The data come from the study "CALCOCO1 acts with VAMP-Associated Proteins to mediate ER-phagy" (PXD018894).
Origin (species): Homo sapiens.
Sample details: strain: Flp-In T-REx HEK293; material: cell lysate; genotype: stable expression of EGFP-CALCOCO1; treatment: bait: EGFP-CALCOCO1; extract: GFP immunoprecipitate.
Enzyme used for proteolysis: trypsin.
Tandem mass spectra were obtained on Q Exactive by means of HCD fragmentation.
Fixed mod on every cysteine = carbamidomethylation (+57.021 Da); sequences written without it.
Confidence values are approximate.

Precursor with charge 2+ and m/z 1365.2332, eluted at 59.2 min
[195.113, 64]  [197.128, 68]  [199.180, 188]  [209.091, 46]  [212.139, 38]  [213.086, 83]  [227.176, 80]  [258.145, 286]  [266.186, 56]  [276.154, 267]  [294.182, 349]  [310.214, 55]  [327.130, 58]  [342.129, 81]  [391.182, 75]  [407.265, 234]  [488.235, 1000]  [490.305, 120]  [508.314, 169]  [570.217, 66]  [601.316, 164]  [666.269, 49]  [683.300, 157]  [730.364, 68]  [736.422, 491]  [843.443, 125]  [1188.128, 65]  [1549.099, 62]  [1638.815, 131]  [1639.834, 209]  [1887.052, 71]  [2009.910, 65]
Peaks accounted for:
mz,ion
195.113,internal PP
197.128,internal PV
199.180,a2
213.086,internal DP
227.176,b2
258.145,y2-H2O
276.154,y2
294.182,internal PPV
310.214,internal PVL
327.130,internal DPN
342.129,internal PDE
391.182,y3
407.265,internal PPVL
488.235,y4
508.314,internal PPVLT
570.217,internal PNDEN
601.316,y5
683.300,internal PNDENL
730.364,y6
843.443,y7
1638.815,y14
Call: LLEPPVLTLDPNDENLILEIPDEK
How sure: 0.90
Mods: none
Chemical formula: C123H201N27O42
Monoisotopic mass: 2728.4422 Da
Precursor error: +3.5 ppm
Intensity explained: 75%
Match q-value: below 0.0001
Protein match: Transcription initiation factor TFIID subunit 1 (TAF1, P21675)
Position in protein: 515-538
Protein's organism: Homo sapiens
Observed mass: 2728.452 Da